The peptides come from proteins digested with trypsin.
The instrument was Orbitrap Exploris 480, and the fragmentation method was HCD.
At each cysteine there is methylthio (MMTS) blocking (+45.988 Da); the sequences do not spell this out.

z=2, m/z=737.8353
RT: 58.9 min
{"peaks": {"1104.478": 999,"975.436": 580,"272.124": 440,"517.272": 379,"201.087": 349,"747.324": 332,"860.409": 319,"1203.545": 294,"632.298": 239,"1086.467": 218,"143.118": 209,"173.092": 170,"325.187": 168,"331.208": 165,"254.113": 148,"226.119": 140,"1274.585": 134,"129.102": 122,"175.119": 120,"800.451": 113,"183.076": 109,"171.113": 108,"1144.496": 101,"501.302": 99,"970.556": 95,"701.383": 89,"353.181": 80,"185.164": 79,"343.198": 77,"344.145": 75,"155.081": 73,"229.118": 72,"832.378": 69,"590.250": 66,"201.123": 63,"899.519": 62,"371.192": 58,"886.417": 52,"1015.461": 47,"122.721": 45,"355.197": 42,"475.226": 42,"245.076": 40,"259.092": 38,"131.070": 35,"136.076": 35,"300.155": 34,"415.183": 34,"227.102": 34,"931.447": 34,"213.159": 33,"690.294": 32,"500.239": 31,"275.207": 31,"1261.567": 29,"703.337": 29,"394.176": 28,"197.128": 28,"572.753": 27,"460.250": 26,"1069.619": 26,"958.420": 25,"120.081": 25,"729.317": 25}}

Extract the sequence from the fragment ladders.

The precursor sits at m/z 737.8353 with charge 2+, so the neutral mass is 1473.656 Da.

y ladder, starting at 19.018 for water plus a proton, read from the C-terminus:
y1 175.119: +156.101 = R
y? 331.208: +156.089 = tentatively R, or G + V, order unknown
y? 460.250: +129.042 = E
y? 517.272: +57.022 = G
y? 632.298: +115.026 = D
y? 747.324: +115.026 = D
y? 860.409: +113.085 = L/I
y? 975.436: +115.027 = D
y? 1104.478: +129.042 = E
y? 1203.545: +99.067 = V
y? 1274.585: +71.040 = A
Final y -> MH+: 200.08 = tentatively A + E, order unknown

From a start of one proton (1.007), the b ions read from the N-terminal end:
b2 201.087: +200.080 = tentatively A + E, order unknown
b3 272.124: +71.037 = A
b4 371.192: +99.068 = V
b5 500.239: +129.047 = E

Sequence with mass gaps: {200.080}AVEDLDDGE{156.089}R. Leu and Ile weigh the same, so both are written L.

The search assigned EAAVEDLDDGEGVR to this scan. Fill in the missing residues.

Gap 200.080 -> EA (200.080)
Gap 156.089 -> GV (156.090)
Total: 1473.658 Da calculated, 1473.656 Da from the precursor.

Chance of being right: 0.99
Fragment assignments: internal AV-CO 143.118, internal AV 171.113, a2 173.092, y1 175.119, b2-H2O 183.076, b2 201.087, internal VE-CO 201.123, internal VE 229.118, internal ED 245.076, b3-H2O 254.113, b3 272.124, internal AVE 300.155, y3 331.208, a4 343.198, internal VED 344.145, b4-H2O 353.181, b4 371.192, internal AVED 415.183, y4 460.250, b5 500.239, y5 517.272, y6 632.298, prec-NH3++ 729.317, y7 747.324, y8 860.409, y9 975.436, y10-H2O 1086.467, y10 1104.478, y11 1203.545, y12 1274.585
Probable second peptide in the scan: SKEEESPVEEVAVVAEPEKK (3+), giving y2 275.207, y4 501.302, b6 690.294, y6 701.383, y7 800.451, b8 886.417, y8 899.519, y9 970.556, b9 1015.461, y10 1069.619, b10 1144.496